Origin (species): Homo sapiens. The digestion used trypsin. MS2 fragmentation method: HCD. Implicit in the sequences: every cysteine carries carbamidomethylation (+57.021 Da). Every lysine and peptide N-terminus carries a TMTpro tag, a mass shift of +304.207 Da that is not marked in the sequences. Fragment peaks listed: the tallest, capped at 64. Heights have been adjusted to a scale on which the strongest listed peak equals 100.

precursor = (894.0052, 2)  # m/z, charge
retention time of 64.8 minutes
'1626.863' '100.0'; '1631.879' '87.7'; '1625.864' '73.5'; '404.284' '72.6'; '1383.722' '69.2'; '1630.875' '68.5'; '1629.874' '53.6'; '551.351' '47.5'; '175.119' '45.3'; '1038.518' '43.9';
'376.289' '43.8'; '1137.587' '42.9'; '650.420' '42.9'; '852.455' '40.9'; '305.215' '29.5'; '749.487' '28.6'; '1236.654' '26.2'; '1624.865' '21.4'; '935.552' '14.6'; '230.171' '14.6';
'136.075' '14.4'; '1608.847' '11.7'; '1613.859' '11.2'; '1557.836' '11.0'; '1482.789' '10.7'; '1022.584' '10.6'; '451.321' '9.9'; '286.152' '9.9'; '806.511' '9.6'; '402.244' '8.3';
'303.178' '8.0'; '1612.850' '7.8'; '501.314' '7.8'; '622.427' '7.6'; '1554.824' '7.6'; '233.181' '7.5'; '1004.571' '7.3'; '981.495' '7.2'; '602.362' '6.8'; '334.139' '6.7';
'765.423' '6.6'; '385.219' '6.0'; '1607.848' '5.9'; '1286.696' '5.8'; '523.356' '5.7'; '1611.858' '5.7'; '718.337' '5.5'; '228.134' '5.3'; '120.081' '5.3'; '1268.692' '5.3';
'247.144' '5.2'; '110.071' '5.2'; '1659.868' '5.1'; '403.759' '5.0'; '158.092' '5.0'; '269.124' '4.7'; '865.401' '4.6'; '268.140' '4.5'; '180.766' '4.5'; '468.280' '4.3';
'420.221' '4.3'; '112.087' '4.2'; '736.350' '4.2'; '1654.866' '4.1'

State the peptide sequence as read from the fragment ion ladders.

The precursor at m/z 894.0052, charge 2+, has a neutral mass of 1785.996 Da.

y series from the C-terminal end, starting value H2O + H+ (19.018):
y1 175.119: +156.101 = R
y2 303.178: +128.059 = Q
y3 402.244: +99.066 = V
y4 501.314: +99.070 = V
y5 602.362: +101.048 = T
y6 765.423: +163.061 = Y
y7 852.455: +87.032 = S
y8 981.495: +129.040 = E
y9 1038.518: +57.023 = G
y10 1137.587: +99.069 = V
y11 1236.654: +99.067 = V
y12 1383.722: +147.068 = F
Intact peptide (MH+) less the final y ion: 403.28 = V with the terminal +304.21

b-ion series, N-terminus onward, starting at 1.007 (a proton):
b1 404.284: +403.277 = V with the terminal +304.21
b2 551.351: +147.067 = F
b3 650.420: +99.069 = V
b4 749.487: +99.067 = V
b5 806.511: +57.024 = G
b6 935.552: +129.041 = E
b7 1022.584: +87.032 = S
b9 1286.696: +264.112 = a gap that fits T + Y (order open)

VFVVGESYTVVQR, calculated mass 1785.995 Da, is the peptide that was matched.

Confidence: confident
Assignments:
175.119,y1
303.178,y2
402.244,y3
501.314,y4
602.362,y5
765.423,y6
852.455,y7
981.495,y8
1038.518,y9
1137.587,y10
1236.654,y11
1383.722,y12
404.284,b1
551.351,b2
650.420,b3
749.487,b4
806.511,b5
935.552,b6
1022.584,b7
1286.696,b9
158.092,y1-NH3
286.152,y2-NH3
385.219,y3-NH3
1004.571,b7-H2O
1268.692,b9-H2O
376.289,a1
523.356,a2
622.427,a3
228.134,internal VQ
247.144,internal FV
112.087,R-NH3 immonium
120.081,F immonium
136.075,Y immonium
305.215,whole tag